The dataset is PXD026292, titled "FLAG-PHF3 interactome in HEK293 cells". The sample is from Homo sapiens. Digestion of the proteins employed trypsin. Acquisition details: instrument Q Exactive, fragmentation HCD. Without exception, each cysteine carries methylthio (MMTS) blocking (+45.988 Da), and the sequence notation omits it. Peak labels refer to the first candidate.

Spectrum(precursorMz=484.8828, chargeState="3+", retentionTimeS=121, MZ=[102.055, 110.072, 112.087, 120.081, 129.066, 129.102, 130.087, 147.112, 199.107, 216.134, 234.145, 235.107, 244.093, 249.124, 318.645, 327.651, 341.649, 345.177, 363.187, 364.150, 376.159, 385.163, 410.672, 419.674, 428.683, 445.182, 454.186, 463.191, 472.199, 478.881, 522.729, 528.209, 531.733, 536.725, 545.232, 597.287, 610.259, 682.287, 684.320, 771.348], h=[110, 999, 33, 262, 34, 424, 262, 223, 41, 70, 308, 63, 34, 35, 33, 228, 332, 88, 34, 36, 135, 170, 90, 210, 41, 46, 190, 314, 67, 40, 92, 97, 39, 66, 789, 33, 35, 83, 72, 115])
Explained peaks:
102.055  imm(E)
110.072  imm(H)
112.087  imm(R-17)
120.081  imm(F)
129.102  y1-18
130.087  y1-17
147.112  y1
216.134  y2-18
234.145  y2
235.107  int SF
341.649  b6^2+
345.177  y3-18
363.187  y3
364.150  int SFE
376.159  b7-18^2+
385.163  b7^2+
419.674  b8-18^2+
428.683  b8^2+
463.191  b9-18^2+
472.199  b9^2+
478.881  prec-18^3+
528.209  b5-17
536.725  b10-18^2+
545.232  b5
597.287  y5
610.259  b11^2+
682.287  b6
684.320  y6
771.348  y7
Proposed peptide: REGSDHSSSFESK
Assignment confidence: almost certain
Calculated mass: 1451.6277 Da | Precursor error: -0.8 ppm | Explained intensity: 86% | Protein's organism: Homo sapiens | Measured neutral mass: 1451.627 Da | Order not fixed by the main ion series: R1-D5